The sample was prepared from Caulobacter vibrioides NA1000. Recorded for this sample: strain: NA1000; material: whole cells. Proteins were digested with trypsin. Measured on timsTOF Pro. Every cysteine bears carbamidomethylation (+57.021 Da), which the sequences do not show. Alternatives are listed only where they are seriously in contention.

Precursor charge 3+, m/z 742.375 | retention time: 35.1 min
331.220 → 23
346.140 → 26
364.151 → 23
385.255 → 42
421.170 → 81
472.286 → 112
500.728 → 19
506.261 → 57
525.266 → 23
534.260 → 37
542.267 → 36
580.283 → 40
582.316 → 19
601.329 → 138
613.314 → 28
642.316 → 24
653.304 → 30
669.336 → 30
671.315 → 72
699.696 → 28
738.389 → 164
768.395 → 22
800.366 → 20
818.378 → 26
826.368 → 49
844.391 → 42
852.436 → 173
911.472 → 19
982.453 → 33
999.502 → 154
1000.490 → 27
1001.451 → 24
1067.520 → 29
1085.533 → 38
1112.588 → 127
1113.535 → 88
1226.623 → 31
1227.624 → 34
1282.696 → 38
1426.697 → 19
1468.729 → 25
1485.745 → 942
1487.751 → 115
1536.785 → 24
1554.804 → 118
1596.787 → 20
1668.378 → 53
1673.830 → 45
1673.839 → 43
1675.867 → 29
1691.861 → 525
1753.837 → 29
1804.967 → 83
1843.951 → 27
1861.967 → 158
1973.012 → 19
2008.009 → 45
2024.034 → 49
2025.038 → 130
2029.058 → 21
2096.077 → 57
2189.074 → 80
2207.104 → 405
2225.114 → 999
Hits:
* EAYGIHASNGILFNHESPLR (secure)
Mods: none | Calculated mass: 2224.1025 Da | Protein match: GDP-mannose 4,6-dehydratase (gmd, A0A0H3C5Y5) | Precursor neutral mass: 2224.103 Da | Order taken from the database: A7-N9, P18-R20
Fragment matches:
331.220 → 23 = ?
346.140 → 26 = b3-18
364.151 → 23 = b3
385.255 → 42 = y3
421.170 → 81 = b4
472.286 → 112 = y4
500.728 → 19 = b10^2
506.261 → 57 = a5
525.266 → 23 = ?
534.260 → 37 = b5
542.267 → 36 = ?
580.283 → 40 = ?
582.316 → 19 = ?
601.329 → 138 = y5
613.314 → 28 = ?
642.316 → 24 = ?
653.304 → 30 = b6-18
669.336 → 30 = ?
671.315 → 72 = b6
699.696 → 28 = ?
738.389 → 164 = y6
768.395 → 22 = ?
800.366 → 20 = ?
818.378 → 26 = ?
826.368 → 49 = ?
844.391 → 42 = ?
852.436 → 173 = y7
911.472 → 19 = ?
982.453 → 33 = b10-18
999.502 → 154 = y8
1000.490 → 27 = ?
1001.451 → 24 = ?
1067.520 → 29 = ?
1085.533 → 38 = a11
1112.588 → 127 = y9
1113.535 → 88 = b11
1226.623 → 31 = b12
1227.624 → 34 = b12 iso1
1282.696 → 38 = y11
1426.697 → 19 = ?
1468.729 → 25 = ?
1485.745 → 942 = ?
1487.751 → 115 = b14
1536.785 → 24 = y14-18
1554.804 → 118 = y14
1596.787 → 20 = ?
1668.378 → 53 = ?
1673.830 → 45 = ?
1673.839 → 43 = y15-18
1675.867 → 29 = ?
1691.861 → 525 = y15
1753.837 → 29 = b16
1804.967 → 83 = y16
1843.951 → 27 = y17-18
1861.967 → 158 = y17
1973.012 → 19 = ?
2008.009 → 45 = y18-17
2024.034 → 49 = ?
2025.038 → 130 = y18
2029.058 → 21 = ?
2096.077 → 57 = y19
2189.074 → 80 = ?
2207.104 → 405 = ?
2225.114 → 999 = p